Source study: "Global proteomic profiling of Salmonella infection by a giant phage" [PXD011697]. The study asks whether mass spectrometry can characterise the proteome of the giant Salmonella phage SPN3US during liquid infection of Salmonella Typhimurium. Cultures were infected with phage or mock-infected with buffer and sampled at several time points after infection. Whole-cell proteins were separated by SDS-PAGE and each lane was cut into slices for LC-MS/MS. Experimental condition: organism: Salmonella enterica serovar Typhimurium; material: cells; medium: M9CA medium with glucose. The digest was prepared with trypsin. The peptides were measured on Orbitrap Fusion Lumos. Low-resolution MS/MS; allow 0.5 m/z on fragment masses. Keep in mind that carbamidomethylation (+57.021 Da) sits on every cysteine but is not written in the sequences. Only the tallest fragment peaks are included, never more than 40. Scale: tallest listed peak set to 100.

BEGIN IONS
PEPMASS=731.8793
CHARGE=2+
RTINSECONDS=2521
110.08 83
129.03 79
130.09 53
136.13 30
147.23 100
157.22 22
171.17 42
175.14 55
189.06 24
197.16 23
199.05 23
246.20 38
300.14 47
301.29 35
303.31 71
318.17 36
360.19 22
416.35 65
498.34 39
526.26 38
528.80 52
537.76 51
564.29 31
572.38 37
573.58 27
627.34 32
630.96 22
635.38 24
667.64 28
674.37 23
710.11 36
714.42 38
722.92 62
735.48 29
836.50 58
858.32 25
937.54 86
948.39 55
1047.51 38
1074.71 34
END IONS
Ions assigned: {"147.23": "y1", "246.20": "y2", "303.31": "y3", "416.35": "y4", "572.38": "y6", "735.48": "y7", "836.50": "y8", "937.54": "y9", "1074.71": "y10", "537.76": "y10(2+)", "189.06": "b2", "318.17": "b3", "526.26": "b5", "627.34": "b6", "948.39": "b9", "1047.51": "b10", "171.17": "b2-H2O", "300.14": "b3-H2O", "722.92": "prec-H2O(2+)", "110.08": "imm(H)", "136.13": "imm(Y)"}
Candidates, best first:
1) TSEAHTTYGVIGVK [99%]
Mods: none
Chemical formula: C64H103N17O22
Calculated monoisotopic mass: 1461.7464 Da
Error: -1.6 ppm
Explained intensity: 62%
Bonds covered: 12 of 13
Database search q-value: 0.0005
Measured neutral mass: 1461.744 Da
Residues the ladder does not order: T1-S2